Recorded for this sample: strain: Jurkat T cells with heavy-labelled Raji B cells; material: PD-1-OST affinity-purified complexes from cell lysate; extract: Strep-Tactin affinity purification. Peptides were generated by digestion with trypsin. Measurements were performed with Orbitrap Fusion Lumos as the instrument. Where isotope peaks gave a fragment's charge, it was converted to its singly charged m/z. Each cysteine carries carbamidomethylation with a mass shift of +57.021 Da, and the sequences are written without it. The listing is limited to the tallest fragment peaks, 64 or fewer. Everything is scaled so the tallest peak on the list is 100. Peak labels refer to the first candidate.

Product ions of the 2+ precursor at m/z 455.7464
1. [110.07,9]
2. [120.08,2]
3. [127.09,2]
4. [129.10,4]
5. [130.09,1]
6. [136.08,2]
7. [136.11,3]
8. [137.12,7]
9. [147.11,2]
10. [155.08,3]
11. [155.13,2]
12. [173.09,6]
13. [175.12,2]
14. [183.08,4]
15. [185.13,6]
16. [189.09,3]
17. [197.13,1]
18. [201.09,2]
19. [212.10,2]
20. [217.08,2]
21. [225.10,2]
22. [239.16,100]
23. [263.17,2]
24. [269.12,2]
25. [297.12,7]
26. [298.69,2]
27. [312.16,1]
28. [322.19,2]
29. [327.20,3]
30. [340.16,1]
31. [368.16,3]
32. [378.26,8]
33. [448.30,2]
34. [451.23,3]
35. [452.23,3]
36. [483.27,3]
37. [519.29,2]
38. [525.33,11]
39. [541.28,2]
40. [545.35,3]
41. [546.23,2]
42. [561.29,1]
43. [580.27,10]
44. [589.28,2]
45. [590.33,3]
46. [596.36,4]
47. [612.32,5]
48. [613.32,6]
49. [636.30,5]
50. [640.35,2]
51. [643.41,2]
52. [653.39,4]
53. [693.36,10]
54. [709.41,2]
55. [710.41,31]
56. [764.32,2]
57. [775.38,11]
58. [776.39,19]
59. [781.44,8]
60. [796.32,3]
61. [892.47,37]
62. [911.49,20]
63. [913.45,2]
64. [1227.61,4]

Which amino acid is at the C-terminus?
That is arginine (R).

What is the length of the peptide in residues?
9 residues long.

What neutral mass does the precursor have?
A neutral mass of 909.478 Da follows from (m/z − 1.00728) × 2.

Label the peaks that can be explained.
y1 185.13
y3 378.26
y4 525.33
y4^2+ 263.17
y5 596.36
y5^2+ 298.69
y6 653.39
y6^2+ 327.20
y7 710.41
y8 781.44
b2 201.09
b2-18 183.08
b4-18 297.12
b5-18 368.16
a2 173.09
imm. F 120.08

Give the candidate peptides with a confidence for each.
1. EAGGAFGK[Label:13C(6)15N(2)]R[Label:13C(6)15N(4)] (confidence 99%)

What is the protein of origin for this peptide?
ATPase inhibitor, mitochondrial (ATP5IF1, Q9UII2), residues 42 to 50.

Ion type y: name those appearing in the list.
y1, y3, y4, y5, y6, y7 and y8.